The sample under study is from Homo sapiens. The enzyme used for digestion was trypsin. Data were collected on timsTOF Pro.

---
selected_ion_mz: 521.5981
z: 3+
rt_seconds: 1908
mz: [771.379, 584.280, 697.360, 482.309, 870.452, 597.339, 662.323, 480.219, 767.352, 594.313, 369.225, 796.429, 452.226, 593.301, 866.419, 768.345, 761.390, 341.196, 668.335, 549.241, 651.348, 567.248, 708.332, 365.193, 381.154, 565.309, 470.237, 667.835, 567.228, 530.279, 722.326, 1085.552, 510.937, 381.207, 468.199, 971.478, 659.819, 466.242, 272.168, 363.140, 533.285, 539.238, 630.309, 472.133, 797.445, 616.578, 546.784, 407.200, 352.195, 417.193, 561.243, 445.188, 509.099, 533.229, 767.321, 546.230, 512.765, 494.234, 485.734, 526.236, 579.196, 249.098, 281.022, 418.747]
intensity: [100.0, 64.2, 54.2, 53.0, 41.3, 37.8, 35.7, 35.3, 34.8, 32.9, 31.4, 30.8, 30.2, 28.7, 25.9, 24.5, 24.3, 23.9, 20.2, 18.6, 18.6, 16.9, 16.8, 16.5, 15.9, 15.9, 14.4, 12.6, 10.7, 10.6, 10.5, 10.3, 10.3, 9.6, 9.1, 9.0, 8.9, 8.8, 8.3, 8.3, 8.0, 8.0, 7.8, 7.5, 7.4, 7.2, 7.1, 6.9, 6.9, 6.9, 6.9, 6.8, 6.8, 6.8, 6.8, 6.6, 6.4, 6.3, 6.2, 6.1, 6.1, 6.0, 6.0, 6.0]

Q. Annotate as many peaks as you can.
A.
341.196 → y3
470.237 → y4
584.280 → y5
697.360 → y6
796.429 → y7
485.734 → y8^2
667.835 → y11^2
480.219 → b4
593.301 → b5
767.352 → b6
866.419 → b7
452.226 → y4-H2O
567.248 → y5-NH3
533.285 → y9-H2O^2
565.309 → a5
363.140 → internal NEH-H2O
365.193 → internal LNH
381.154 → internal NEH
494.234 → internal INEH
539.238 → internal NHIC(pam)
668.335 → y11^2 M+1

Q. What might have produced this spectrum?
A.
1) DLNHIC(pam)VINEHGK - almost certain
Likely interfering peptide: TAVC(pam)DIPPR [z=2] - y3 369.225, y4 482.309, y5 597.339, y6 771.379, y7 870.452